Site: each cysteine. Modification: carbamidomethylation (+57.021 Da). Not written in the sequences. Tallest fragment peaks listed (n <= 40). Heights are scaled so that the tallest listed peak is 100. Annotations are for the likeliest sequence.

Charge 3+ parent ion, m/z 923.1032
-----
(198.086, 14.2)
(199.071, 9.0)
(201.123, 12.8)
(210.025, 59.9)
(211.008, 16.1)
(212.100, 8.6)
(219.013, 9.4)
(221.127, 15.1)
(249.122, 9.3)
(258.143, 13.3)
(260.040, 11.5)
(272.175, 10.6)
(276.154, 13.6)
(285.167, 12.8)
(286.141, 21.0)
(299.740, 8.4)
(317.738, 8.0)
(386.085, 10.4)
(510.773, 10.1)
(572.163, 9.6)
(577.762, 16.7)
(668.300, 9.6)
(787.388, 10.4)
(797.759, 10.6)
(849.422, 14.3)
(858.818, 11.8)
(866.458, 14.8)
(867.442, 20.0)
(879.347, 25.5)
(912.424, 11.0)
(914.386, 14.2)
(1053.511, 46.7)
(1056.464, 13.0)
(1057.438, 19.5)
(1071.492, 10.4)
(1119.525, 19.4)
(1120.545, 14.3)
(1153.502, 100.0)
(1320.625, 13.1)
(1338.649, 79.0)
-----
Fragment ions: 276.154 [y2 +EK] | 1056.464 [y10] | 1153.502 [y11 +P] | 285.167 [b2 +QR] | 867.442 [b8] | 1053.511 [b9 +W] | 1338.649 [b12 +IGD] | 258.143 [y2-H2O] | 849.422 [b8-H2O] | 1320.625 [b12-H2O] | 286.141 [IGD internal]
Sequence: QRPGQ[Deamidated]GLEWIGDIYPGSGSTNYNEK
ID confidence: 70%
Runners-up: Q[Deamidated]RPGQGLEWIGDIYPGSGSTNYNEK, probability 15%
Localization is not certain.

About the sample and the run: Species of origin: Mus musculus. Conditions of this sample: strain: C57BL/6J; material: testis; time: 8 weeks of age; extract: calmodulin immunoprecipitation eluate. Digested with trypsin. Acquisition instrument: Q Exactive HF. Fragment m/z values are singly charged equivalents where a charge could be assigned, and as recorded otherwise.